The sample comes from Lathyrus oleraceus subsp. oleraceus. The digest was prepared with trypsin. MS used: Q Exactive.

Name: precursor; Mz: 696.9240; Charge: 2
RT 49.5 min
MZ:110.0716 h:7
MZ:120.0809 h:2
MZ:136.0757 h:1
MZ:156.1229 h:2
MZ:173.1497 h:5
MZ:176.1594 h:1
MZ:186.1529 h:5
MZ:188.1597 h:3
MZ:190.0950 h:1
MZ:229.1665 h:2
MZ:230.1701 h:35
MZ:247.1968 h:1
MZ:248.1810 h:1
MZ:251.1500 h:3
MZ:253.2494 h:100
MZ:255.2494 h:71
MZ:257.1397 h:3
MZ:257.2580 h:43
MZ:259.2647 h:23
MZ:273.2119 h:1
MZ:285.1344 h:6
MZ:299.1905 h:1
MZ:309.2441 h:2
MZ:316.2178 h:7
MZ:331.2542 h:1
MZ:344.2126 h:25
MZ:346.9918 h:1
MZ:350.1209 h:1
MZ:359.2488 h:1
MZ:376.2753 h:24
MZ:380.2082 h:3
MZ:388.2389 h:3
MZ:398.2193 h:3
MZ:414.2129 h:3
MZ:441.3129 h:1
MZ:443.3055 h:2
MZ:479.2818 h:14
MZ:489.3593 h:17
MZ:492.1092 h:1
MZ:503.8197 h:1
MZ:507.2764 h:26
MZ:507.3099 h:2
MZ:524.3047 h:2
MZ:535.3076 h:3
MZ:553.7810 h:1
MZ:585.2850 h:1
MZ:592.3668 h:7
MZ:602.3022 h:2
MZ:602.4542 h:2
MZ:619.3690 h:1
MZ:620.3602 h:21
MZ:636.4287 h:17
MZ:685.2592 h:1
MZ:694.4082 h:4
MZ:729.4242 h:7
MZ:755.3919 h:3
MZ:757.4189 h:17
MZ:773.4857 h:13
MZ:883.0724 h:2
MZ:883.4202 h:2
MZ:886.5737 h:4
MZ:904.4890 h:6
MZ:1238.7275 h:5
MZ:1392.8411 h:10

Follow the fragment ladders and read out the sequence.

For the precursor at m/z 696.9240 in charge state 2+, the neutral mass is 1391.833 Da.

The y series goes from the C-terminus, and its starting value is water plus a proton (19.018):
y1 376.2753: +357.2575 = K(+229.16)
y2 489.3593: +113.0840 = L/I
y3 636.4287: +147.0694 = F
y4 773.4857: +137.0570 = H
y5 886.5737: +113.0880 = L/I
Intact peptide (MH+) less the final y ion: 506.27 = a gap, perhaps N + Y, after taking off the terminal +229.16

Stepping through the b ions from the N-terminus, beginning from a proton (1.007):
b1 344.2126: +343.2053 = N with the terminal +229.16
b2 507.2764: +163.0638 = Y
b3 620.3602: +113.0838 = L/I
b4 757.4189: +137.0587 = H
b5 904.4890: +147.0701 = F
Between the last b ion and the whole peptide (MH+ - H2O): 470.34 = a gap, perhaps K(+229.16) + L/I

Peptide match (+229.16)-NYLHFIK(+229.16); calc. mass 1391.833 Da. Caveat: nothing in these steps tells L from I.

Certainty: high, 99%
Peak assignments:
imm H 110.0716
imm F 120.0809
imm Y 136.0757
intact tag 230.1701
a1 316.2178
b1 344.2126
y1-NH3 359.2488
y1 376.2753
LHF internal 398.2193
YLH internal 414.2129
a2 479.2818
y2 489.3593
b2 507.2764
a3 592.3668
b3 620.3602
y3 636.4287
a4 729.4242
b4 757.4189
y4 773.4857
y5 886.5737
b5 904.4890
prec 1392.8411